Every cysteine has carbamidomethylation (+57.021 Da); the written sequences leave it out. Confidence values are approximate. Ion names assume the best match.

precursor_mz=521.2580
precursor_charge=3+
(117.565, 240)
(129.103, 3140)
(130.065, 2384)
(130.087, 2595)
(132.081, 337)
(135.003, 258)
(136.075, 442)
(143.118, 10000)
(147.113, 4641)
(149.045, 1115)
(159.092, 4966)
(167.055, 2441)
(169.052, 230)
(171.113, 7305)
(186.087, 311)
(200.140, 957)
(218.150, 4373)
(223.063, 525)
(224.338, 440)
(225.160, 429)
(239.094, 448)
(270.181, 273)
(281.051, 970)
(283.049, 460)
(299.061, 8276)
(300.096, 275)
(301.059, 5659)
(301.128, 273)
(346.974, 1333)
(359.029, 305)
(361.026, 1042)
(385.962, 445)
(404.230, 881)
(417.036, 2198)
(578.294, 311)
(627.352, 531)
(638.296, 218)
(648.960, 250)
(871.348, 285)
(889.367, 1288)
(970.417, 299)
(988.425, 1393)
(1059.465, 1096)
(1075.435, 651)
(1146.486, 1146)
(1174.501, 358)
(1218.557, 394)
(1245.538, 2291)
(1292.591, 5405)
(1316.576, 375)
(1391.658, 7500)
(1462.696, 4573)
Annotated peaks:
147.113  y1+ +K
218.150  y2+ +A
404.230  y3+ +W
578.294  y5+ +SS
1292.591  y11+
1391.658  y12+ +V
1462.696  y13+ +A
171.113  b2+ +VA
270.181  b3+ +V
129.103  y1-H2O+
130.087  y1-NH3+
200.140  y2-H2O+
143.118  a2+
186.087  int. GQ
159.092  imm W
Peptide call: VAVGQDREESSWAK - 99%
Calculated monoisotopic mass: 1560.7532 Da | Mass error: -0.7 ppm | Share of listed intensity explained: 58% | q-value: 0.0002 | Observed mass: 1560.752 Da

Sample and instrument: The analysed material came from Verticillium dahliae JR2. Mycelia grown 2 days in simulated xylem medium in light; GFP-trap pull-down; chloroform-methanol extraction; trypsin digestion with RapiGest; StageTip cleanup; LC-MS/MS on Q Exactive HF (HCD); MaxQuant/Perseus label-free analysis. Sample conditions: strain: JR2; material: mycelium; medium: simulated xylem medium; time: 2 days; extract: GFP pull-down eluate. The proteins underwent trypsin digestion. MS used: Q Exactive HF. Peaks come from MaxQuant's processed lists, in which most multiply charged fragments are given as 1+.